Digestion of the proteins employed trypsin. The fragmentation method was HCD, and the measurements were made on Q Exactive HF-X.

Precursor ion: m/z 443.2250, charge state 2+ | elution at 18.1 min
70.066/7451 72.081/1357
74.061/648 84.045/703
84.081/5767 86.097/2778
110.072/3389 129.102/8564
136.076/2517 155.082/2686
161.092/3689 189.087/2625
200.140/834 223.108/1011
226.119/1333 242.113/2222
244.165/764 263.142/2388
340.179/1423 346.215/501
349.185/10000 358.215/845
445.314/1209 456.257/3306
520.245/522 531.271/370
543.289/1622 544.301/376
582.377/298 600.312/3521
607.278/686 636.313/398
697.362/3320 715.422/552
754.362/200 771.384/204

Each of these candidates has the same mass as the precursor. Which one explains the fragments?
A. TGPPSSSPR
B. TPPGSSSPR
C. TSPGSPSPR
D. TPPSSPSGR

C

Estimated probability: 0.99
Peak identities: P immonium 70.066; a1 74.061; int(PG) 155.082; a2 161.092; b2 189.087; int(SPG) 242.113; y5-H2O++ 263.142; y7-H2O++ 340.179; y7++ 349.185; y4 456.257; y5 543.289; y6 600.312; y7 697.362